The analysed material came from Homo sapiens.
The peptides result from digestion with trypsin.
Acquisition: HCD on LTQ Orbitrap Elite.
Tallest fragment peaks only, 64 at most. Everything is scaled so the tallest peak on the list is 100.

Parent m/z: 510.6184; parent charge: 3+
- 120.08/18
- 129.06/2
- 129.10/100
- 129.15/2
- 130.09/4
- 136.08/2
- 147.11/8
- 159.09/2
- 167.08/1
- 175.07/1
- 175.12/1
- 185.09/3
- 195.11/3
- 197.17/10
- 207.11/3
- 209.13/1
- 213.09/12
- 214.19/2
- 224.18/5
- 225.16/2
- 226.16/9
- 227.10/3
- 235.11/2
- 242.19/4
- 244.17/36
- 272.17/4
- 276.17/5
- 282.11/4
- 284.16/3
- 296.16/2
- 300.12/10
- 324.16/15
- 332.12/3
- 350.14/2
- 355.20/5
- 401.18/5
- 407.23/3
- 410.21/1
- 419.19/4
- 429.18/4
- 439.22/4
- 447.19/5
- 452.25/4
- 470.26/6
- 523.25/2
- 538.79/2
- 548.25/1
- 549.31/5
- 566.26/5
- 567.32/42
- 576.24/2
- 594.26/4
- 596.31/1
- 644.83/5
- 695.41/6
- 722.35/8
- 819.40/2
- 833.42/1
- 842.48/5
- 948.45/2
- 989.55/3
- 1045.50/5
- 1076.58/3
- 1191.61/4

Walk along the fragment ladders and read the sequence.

Precursor m/z = 510.6184, charge = 3+, neutral mass = 1528.833 Da.

y series, read from the C-terminus, beginning at water plus a proton (19.018):
y1 147.11: +128.09 = K
y2 244.17: +97.06 = P
y4 470.26: +226.09 = a mass that would fit E + P
y5 567.32: +97.06 = P
y6 695.41: +128.09 = K
y7 842.48: +147.07 = F
y8 989.55: +147.07 = F
y9 1076.58: +87.03 = S
y10 1191.61: +115.03 = D
Intact peptide (MH+) less the final y ion: 338.23 = an unresolved gap

What the steps support is {338.23}DSFFKP{226.09}PK; they leave the rest open.

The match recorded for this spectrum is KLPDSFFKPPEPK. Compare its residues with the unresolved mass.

338.23 = KLP (calculated 338.232)
226.09 = PE (calculated 226.095)
Total: 1528.829 Da calculated, 1528.833 Da from the precursor.

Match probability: 0.99
Annotated peaks: y1-H2O at 129.10; y5 at 567.32; y2 at 244.17; immonium F at 120.08; int PPE at 324.16; int PDS at 300.12; y2-H2O at 226.16; int PDSFFK at 722.35; y1 at 147.11; y4 at 470.26; y6 at 695.41; b2-H2O at 224.18; int PDSF at 447.19; y3-H2O at 355.20; y5-H2O at 549.31; y11 2+ at 644.83; y7 at 842.48; int PDS-H2O at 282.11; y10 at 1191.61; b2 at 242.19; y4-H2O at 452.25; int PDSFF at 594.26; y1-NH3 at 130.09; y9 at 1076.58; y8 at 989.55; int DSF-H2O at 332.12; y5 2+ at 284.16; b2-NH3 at 225.16; int DSF at 350.14; y9 2+ at 538.79; a2 at 214.19; y10 2+ at 596.31